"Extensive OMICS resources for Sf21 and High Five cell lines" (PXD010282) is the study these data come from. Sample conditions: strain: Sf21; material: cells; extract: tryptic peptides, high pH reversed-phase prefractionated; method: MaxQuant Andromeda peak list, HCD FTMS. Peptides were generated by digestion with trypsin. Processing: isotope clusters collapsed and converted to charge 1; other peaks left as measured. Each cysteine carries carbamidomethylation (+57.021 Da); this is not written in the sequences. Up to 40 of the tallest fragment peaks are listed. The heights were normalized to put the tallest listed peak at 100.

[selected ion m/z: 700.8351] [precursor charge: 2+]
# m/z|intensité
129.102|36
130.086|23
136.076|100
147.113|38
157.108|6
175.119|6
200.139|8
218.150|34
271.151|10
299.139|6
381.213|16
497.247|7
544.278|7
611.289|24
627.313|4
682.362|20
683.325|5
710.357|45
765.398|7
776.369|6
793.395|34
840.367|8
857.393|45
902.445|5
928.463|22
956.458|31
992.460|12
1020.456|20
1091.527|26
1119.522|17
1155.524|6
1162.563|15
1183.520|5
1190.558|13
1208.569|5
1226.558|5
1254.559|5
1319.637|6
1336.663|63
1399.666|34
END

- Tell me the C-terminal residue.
  Lysine, written K.

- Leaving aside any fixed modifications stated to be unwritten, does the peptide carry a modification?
  Yes. Modification list: oxidation on M7.

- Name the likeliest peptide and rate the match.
  RNPENVM[Oxidation]YYAK
How sure: 0.99

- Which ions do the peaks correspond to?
  y1-H2O	129.102
y1-NH3	130.086
Y immonium	136.076
y1	147.113
y2-H2O	200.139
y2	218.150
b2	271.151
y3	381.213
b4	497.247
y4	544.278
b5	611.289
y5-CH4SO	627.313
a6	682.362
b6	710.357
b7-CH4SO	793.395
b7-NH3	840.367
b7	857.393
b8-CH4SO	956.458
a8	992.460
b8	1020.456
b9-CH4SO	1119.522
a9	1155.524
b9	1183.520
b10-CH4SO	1190.558
y10-H2O	1226.558
b10	1254.559